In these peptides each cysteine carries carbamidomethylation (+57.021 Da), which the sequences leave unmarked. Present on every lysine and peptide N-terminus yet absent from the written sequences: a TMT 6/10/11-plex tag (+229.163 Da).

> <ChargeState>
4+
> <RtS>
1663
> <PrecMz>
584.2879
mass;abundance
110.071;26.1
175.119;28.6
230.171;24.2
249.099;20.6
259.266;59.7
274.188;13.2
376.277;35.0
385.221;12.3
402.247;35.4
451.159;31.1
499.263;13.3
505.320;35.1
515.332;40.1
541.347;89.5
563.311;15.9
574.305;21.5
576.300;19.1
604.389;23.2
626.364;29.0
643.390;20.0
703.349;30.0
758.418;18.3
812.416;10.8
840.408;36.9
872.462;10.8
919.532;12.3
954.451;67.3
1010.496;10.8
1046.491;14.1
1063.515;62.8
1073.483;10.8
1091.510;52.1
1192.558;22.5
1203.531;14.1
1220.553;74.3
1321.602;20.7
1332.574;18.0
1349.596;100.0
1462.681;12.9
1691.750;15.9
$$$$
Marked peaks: 175.119 (y1) | 274.188 (y2) | 402.247 (y3) | 515.332 (y4) | 643.390 (y5) | 758.418 (y6) | 872.462 (y7) | 574.305 (b3) | 703.349 (b4) | 840.408 (b5) | 954.451 (b6) | 1091.510 (b7) | 1220.553 (b8) | 1349.596 (b9) | 1462.681 (b10) | 1691.750 (b12) | 385.221 (y3-17) | 626.364 (y5-17) | 1203.531 (b8-17) | 1332.574 (b9-17) | 812.416 (a5) | 1063.515 (a7) | 1192.558 (a8) | 1321.602 (a9) | 110.071 (immonium H) | 230.171 (whole tag)
Ranked matches:
1. SQEEHNHEELNDQLQVR | 99%
Modifications: only the fixed ones
Precursor error: +1.1 ppm
Cleavages seen: 14 of 16
Protein: Lysine--tRNA ligase (lysS, P37477)
Protein positions: 2-18
Protein's organism: Bacillus subtilis
Precursor neutral mass: 2333.122 Da
Order taken from the database: S1-E3

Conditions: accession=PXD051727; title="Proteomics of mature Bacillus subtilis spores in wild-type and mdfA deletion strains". Origin (species): Bacillus subtilis PY79. Sample details: strain: PY79; material: mature spores; extract: high pH reversed-phase peptide fraction; fraction: 1. The protease here was trypsin. MS instrument: Orbitrap Fusion.